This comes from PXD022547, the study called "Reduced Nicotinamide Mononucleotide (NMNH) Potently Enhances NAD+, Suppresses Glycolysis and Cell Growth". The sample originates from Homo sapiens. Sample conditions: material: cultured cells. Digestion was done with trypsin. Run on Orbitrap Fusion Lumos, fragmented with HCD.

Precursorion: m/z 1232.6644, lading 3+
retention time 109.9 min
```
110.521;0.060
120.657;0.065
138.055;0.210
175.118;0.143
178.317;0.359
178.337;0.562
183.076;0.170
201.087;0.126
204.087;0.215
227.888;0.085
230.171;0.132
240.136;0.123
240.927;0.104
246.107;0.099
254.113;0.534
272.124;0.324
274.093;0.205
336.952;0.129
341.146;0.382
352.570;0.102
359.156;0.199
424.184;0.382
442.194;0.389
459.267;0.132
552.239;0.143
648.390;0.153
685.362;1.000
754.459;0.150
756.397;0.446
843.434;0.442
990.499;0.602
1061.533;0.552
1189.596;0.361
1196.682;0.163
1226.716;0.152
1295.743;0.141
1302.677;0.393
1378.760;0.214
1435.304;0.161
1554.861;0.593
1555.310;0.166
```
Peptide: (ac)-ASASTQPAALSAEQAK(tmt)VVLAEVIQAFSAPENAVR, probability 90%
PTMs: acetylation on the N-terminus and a TMT 6/10/11-plex tag on K16 | Formula: C159[13C]4H268N43[15N]O53 | Monoisotopic mass: 3694.9733 Da | Cleavages seen: 14 of 33 | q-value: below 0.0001 | Protein match: Protein C10 (C12orf57, Q99622)
Peak assignments: 175.118 y1, 459.267 y4, 685.362 y6, 756.397 y7, 843.434 y8, 990.499 y9, 1061.533 y10, 1189.596 y11, 1302.677 y12, 1378.760 y24 2+, 1435.304 y25 2+, 201.087 b2, 272.124 b3, 359.156 b4, 183.076 b2-H2O, 254.113 b3-H2O, 341.146 b4-H2O, 442.194 b5-H2O, 240.136 PAA internal, 246.107 SAS internal, 230.171 intact tag